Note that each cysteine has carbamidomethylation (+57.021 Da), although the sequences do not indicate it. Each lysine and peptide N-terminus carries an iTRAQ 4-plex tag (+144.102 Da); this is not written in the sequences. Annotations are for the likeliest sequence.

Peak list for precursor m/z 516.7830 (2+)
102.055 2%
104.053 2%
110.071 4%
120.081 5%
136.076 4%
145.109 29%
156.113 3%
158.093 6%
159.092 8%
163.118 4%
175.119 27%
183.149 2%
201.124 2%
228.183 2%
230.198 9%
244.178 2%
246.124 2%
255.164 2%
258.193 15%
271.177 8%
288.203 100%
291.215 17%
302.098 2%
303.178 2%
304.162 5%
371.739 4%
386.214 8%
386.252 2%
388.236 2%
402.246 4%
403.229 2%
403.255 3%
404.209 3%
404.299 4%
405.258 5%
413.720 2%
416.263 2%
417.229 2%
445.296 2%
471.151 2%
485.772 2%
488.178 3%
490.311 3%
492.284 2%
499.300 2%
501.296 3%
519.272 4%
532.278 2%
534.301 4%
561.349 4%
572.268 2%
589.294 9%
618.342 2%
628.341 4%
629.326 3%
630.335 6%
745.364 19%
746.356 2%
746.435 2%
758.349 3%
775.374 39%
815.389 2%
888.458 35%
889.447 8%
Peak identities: 175.12 is y1 +R; 288.20 is y2 +L; 403.23 is y3 +D; 532.28 is y4 +E; 589.29 is y5 +G; 775.37 is y6 +W; 258.19 is b1 +I; 501.30 is b3 +WG; 630.34 is b4 +E; 745.36 is b5 +D; 158.09 is y1-NH3; 271.18 is y2-NH3; 572.27 is y5-NH3; 758.35 is y6-NH3; 230.20 is a1; 302.10 is internal-GED; 488.18 is internal-WGED; 102.06 is Imm-E; 159.09 is Imm-W; 145.11 is intact tag
Peptide call: IWGEDLR
Probability correct: 0.99
Lower-ranked matches: nothing close
Modifications: only the fixed ones | Elemental formula: C44[13C]3H73N12[15N]O13 | Calculated mass: 1031.5522 Da | Precursor error: -0.7 ppm | Matched intensity: 62% | Backbone bonds with an ion: 6 of 6 | Species: Mus musculus | Neutral mass: 1031.551 Da | Order not fixed by the main ion series: none

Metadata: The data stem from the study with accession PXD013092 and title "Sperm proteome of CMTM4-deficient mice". Sample from Mus musculus. Sample conditions: material: sperm; itraq mix: Cmtm4 knockout and wild type. Proteins were proteolysed with trypsin. Run on Q Exactive.